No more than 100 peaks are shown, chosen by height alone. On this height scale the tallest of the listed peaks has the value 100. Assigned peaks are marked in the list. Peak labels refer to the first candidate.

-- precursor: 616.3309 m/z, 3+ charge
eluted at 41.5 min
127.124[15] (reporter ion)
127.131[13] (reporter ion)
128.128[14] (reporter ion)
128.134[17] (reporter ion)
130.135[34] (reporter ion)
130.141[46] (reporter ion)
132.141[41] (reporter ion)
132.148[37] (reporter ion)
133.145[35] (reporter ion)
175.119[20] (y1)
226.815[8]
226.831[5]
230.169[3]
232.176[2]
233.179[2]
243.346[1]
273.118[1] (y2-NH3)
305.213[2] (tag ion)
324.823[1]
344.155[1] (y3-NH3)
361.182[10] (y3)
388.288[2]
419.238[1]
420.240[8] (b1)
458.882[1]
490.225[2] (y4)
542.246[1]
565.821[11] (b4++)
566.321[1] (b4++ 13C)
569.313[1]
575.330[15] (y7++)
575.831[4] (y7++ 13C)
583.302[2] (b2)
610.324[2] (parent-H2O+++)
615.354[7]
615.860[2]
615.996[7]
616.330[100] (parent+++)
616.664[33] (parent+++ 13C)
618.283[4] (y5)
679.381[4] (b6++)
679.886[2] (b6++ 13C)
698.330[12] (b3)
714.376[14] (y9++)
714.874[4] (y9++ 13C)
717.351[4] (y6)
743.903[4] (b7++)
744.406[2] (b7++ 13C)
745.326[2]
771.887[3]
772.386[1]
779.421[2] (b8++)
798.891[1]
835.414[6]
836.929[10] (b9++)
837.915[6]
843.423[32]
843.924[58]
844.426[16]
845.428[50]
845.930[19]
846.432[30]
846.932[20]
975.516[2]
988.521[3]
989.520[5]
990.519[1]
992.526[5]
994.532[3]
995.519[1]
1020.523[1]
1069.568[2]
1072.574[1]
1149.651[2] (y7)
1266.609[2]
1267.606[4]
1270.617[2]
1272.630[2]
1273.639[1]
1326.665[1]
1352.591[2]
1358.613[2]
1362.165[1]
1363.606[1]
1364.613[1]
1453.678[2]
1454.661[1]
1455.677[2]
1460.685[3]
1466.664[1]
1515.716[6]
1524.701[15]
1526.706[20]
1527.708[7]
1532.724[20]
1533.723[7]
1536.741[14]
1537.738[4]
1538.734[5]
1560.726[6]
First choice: [TMTpro]-DYDK[TMTpro]VQEADR (confident)
Mods: a TMTpro tag on the N-terminus and a TMTpro tag on K4 | Precursor mass error: -0.5 ppm | Matched intensity: 54% | Bonds covered: 9 of 9 | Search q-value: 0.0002 | Organism: Bdellovibrio bacteriovorus | Neutral mass: 1845.971 Da

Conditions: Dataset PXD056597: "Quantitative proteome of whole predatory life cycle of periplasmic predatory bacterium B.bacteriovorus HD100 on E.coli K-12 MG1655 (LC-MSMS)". Species sampled: Bdellovibrio bacteriovorus HD100. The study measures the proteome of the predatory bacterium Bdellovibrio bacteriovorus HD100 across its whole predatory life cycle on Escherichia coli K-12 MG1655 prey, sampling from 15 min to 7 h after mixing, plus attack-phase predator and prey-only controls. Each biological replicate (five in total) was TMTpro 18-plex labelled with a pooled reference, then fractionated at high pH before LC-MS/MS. The sample: strain: HD100 and K-12 MG1655; material: cell pellet; genotype: wild type; medium: Ca/HEPES buffer. The digest was prepared with trypsin. The mass spectrometer used for acquisition was Orbitrap Fusion Lumos.